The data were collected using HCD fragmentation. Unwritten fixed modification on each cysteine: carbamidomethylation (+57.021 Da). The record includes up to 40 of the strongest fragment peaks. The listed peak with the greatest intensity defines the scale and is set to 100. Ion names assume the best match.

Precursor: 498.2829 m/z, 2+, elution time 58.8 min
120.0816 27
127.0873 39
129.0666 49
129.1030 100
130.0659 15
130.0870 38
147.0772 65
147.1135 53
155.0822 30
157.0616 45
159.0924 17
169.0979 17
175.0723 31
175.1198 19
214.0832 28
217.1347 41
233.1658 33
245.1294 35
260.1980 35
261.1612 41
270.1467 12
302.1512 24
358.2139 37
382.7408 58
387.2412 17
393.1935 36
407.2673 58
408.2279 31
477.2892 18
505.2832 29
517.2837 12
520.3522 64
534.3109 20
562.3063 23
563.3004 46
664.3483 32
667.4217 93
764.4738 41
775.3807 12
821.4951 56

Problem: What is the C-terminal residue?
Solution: Lysine (K)

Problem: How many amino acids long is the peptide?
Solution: 9 residues.

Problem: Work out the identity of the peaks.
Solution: [(147.1135, "y1 +K"), (260.1980, "y2 +I"), (407.2673, "y3 +F"), (520.3522, "y4 +L"), (667.4217, "y5 +F"), (764.4738, "y6 +P"), (382.7408, "y6^2+"), (821.4951, "y7 +G"), (175.0723, "b2 +SS"), (129.1030, "y1-H2O"), (130.0870, "y1-NH3"), (157.0616, "b2-H2O"), (214.0832, "b3-H2O"), (147.0772, "a2"), (127.0873, "internal-GP-CO"), (155.0822, "internal-GP"), (217.1347, "internal-PF-CO"), (233.1658, "internal-FL-CO"), (245.1294, "internal-PF"), (261.1612, "internal-FL"), (302.1512, "internal-GPF"), (358.2139, "internal-PFL"), (408.2279, "internal-FLF"), (505.2832, "internal-PFLF"), (120.0816, "imm. F")]

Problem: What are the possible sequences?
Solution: SSGPFLFIK - high